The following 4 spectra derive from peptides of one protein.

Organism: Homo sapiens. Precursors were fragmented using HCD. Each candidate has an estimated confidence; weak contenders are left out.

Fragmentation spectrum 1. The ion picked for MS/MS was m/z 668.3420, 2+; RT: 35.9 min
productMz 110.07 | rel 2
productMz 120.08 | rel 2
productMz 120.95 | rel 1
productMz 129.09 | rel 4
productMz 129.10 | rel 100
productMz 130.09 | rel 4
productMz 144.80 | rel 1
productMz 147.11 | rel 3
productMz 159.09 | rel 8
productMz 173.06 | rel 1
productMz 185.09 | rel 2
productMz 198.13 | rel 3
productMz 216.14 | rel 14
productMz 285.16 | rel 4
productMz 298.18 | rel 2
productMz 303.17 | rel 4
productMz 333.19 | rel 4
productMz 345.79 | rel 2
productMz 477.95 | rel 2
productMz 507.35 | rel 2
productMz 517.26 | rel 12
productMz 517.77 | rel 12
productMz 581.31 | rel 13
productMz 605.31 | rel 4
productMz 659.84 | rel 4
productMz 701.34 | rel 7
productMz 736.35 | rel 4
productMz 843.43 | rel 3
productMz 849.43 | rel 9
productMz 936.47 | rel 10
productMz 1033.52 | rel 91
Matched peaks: 147.11 y1 +K | 333.19 y2 +W | 605.31 y5 +SNA | 736.35 y6 +M | 849.43 y7 +L | 936.47 y8 +S | 1033.52 y9 +P | 517.26 y9²⁺ | 581.31 y10²⁺ +K | 303.17 b3 +SSK | 129.10 y1-H2O | 130.09 y1-NH3 | 285.16 b3-H2O | 185.09 internal PS | 198.13 internal SK-H2O | 216.14 internal SK | 298.18 internal PSL | 159.09 imm(W) | 517.77 y9²⁺ isotope
Plausible peptides: {"SSKPSLMSNAWK": "confident, 99%"}

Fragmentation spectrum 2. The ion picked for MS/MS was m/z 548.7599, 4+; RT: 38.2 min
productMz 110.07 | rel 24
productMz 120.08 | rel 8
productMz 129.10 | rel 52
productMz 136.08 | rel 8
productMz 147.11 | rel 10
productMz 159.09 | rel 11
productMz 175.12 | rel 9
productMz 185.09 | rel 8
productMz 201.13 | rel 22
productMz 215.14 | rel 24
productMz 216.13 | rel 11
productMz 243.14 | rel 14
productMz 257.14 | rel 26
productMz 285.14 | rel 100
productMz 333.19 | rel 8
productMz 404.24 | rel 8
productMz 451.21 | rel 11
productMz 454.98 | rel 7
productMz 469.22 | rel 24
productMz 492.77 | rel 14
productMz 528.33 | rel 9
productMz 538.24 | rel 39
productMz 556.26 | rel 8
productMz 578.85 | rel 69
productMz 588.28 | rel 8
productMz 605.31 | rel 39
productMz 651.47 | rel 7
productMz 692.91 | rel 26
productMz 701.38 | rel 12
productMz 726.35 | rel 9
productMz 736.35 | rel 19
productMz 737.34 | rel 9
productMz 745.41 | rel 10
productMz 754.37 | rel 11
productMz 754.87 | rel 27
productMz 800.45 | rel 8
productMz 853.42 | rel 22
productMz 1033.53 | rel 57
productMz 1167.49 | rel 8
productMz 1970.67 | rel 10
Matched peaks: 147.11 y1 +K | 333.19 y2 +W | 404.24 y3 +A | 605.31 y5 +SN | 736.35 y6 +M | 1033.53 y9 +PSL | 754.37 y14²⁺ | 285.14 b2 +HF | 469.22 b4 +PS | 556.26 b5 +S | 129.10 y1-H2O | 588.28 y5-NH3 | 451.21 b4-H2O | 538.24 b5-H2O | 257.14 a2 | 185.09 internal PS | 201.13 internal SL | 216.13 internal SK | 110.07 imm(H) | 120.08 imm(F) | 159.09 imm(W)
Plausible peptides: {"HFPSSEGDSSKPSLMSNAWK": "confident, 99%"}

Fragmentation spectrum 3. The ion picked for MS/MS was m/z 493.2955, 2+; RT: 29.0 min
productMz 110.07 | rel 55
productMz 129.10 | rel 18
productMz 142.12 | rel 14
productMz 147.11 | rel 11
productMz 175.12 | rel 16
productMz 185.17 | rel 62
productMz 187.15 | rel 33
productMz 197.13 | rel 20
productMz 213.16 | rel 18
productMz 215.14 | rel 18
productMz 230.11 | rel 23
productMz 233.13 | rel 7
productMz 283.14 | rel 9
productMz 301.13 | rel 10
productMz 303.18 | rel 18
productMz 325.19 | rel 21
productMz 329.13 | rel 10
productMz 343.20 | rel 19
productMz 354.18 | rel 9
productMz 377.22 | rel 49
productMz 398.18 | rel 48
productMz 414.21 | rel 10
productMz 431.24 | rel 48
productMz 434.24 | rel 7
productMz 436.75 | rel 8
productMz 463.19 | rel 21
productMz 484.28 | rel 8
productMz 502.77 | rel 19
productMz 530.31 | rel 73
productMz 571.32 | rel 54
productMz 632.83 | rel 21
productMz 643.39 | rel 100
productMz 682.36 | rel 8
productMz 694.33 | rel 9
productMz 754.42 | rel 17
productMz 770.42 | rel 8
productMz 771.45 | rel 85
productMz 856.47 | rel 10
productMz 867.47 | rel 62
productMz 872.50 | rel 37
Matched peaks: 175.12 y1 +R | 303.18 y2 +Q | 431.24 y3 +Q | 530.31 y4 +V | 643.39 y5 +L | 771.45 y6 +Q | 872.50 y7 +T | 436.75 y7²⁺ | 215.14 b2 +IT | 343.20 b3 +Q | 414.21 y3-NH3 | 754.42 y6-NH3 | 197.13 b2-H2O | 325.19 b3-H2O | 187.15 a2 | 185.17 internal LV-CO | 213.16 internal LV | 230.11 internal TQ
Plausible peptides: {"ITQLVQQR": "confident, 99%"}

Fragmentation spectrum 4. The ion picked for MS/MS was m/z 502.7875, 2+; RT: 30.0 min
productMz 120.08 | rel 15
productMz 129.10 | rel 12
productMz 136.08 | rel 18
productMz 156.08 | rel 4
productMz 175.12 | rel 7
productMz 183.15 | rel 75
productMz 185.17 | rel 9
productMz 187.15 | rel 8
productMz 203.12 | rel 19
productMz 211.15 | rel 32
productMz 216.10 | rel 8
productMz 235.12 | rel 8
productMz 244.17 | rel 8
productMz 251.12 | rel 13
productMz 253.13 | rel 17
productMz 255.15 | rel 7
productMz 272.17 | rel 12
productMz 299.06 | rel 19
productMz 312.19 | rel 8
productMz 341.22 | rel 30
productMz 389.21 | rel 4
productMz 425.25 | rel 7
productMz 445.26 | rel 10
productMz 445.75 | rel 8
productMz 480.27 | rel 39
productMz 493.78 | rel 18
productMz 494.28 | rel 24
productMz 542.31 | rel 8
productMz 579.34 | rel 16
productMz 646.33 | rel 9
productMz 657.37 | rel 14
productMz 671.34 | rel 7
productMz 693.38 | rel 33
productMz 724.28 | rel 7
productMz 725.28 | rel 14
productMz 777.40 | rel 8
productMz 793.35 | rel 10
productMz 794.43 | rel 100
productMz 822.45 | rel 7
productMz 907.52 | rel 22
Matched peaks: 156.08 y1 +H | 253.13 y2 +P | 480.27 y4 +AR | 579.34 y5 +V | 693.38 y6 +N | 794.43 y7 +T | 907.52 y8 +L | 211.15 b2 +PL | 312.19 b3 +T | 425.25 b8²⁺ | 235.12 y2-H2O | 777.40 y7-NH3 | 389.21 y7-NH3²⁺ | 445.26 y8-H2O²⁺ | 445.75 y8-NH3²⁺ | 183.15 a2 | 493.78 p-H2O²⁺ | 216.10 internal TN
Plausible peptides: {"PLTNVARPH": "confident, 99%"}

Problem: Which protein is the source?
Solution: Bone morphogenetic protein 15 (BMP15, O95972).

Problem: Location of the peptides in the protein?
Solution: PLTNVARPH (100-108), HFPSSEGDSSKPSLMSNAWK (163-182), SSKPSLMSNAWK (171-182), ITQLVQQR (186-193).

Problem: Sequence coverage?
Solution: Coverage = 37/392 residues = 9%.